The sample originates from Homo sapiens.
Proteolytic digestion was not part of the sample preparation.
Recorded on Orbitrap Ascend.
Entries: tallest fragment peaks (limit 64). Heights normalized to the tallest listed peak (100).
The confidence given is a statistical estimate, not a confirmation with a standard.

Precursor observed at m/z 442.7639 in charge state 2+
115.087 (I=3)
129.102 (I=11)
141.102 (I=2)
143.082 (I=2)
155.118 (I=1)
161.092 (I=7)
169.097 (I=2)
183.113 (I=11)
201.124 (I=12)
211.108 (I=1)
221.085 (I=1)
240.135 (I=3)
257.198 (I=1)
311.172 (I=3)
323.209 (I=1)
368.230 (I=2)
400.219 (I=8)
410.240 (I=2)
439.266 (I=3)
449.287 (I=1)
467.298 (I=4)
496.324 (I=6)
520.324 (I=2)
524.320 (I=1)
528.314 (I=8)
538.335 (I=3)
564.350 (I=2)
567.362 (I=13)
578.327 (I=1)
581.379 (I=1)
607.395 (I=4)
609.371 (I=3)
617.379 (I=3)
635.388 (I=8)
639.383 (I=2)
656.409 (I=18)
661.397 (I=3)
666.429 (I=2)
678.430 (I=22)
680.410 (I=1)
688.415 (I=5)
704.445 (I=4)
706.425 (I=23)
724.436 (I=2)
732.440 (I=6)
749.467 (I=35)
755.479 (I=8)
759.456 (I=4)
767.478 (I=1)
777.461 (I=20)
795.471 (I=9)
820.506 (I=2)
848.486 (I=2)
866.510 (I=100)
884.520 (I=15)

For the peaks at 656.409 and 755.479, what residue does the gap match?
They sit 99.070 apart, and that matches valine (V) (residue mass 99.068).

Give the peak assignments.
161.092 y2 +AA; 400.219 y5 +PAA; 528.314 y6 +K; 656.409 y7 +K; 755.479 y8 +V; 724.436 b7; 795.471 b8 +A; 143.082 y2-H2O; 639.383 y7-NH3; 211.108 b2-H2O; 467.298 b4-H2O; 564.350 b5-H2O; 635.388 b6-H2O; 706.425 b7-H2O; 777.461 b8-H2O; 201.124 a2; 767.478 a8; 884.520 precursor; 240.135 int(PAA); 311.172 int(PAAA); 368.230 int(KPAA)

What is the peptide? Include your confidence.
EVKKPAAAA
Confidence in the match: near certain
Other contenders: n/a